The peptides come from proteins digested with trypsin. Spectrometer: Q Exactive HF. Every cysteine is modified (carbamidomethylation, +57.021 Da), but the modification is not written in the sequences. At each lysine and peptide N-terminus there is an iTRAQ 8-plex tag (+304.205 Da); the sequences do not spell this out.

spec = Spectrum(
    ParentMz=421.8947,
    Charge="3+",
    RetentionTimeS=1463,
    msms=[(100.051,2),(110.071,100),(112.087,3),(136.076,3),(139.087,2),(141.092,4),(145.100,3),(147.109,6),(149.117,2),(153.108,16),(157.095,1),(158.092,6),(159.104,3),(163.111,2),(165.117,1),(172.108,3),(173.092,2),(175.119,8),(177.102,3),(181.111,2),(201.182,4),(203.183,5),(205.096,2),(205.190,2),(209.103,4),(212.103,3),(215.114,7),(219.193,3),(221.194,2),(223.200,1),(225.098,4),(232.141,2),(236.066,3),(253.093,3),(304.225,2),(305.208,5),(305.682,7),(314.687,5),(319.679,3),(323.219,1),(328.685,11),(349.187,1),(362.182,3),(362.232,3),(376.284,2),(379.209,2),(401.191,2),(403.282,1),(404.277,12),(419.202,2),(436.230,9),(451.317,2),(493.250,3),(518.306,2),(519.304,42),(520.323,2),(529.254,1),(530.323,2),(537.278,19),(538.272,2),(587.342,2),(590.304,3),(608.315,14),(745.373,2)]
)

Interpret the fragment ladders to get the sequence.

At charge 3+, a precursor m/z of 421.8947 gives a neutral mass of 1262.662 Da.

y-ion series, C-terminus onward, starting at 19.018 (water plus a proton):
y1 175.119: +156.101 = R
y2 232.141: +57.022 = G
y3 379.209: +147.068 = F
y4 436.230: +57.021 = G
y5 537.278: +101.048 = T
y6 608.315: +71.037 = A
y7 745.373: +137.058 = H
From the final y ion to the whole peptide (MH+): 518.30 = maybe D + V, after taking off the terminal +304.21; order not shown

Reading the b ions from the N-terminus, with a proton (1.007) as the start:
b1 404.277: +403.270 = V with the terminal +304.21
b2 519.304: +115.027 = D

Record: peptide VDHATGFGR, matched; mass 1262.667 Da, calculated.

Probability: 99%
Annotated peaks: {"imm(H)": 110.07, "imm(R-NH3)": 112.09, "y1-NH3": 158.09, "int. AT": 173.09, "y1": 175.12, "int. GF-CO": 177.10, "int. GF": 205.10, "int. HA": 209.10, "y2-NH3": 215.11, "int. DH-CO": 225.10, "y2": 232.14, "int. DH": 253.09, "b3-H2O^2": 319.68, "b3^2": 328.69, "y3-NH3": 362.18, "a1": 376.28, "y3": 379.21, "b1": 404.28, "y4-NH3": 419.20, "y4": 436.23, "b2": 519.30, "y5": 537.28, "y6-H2O": 590.30, "y6": 608.32, "y7": 745.37}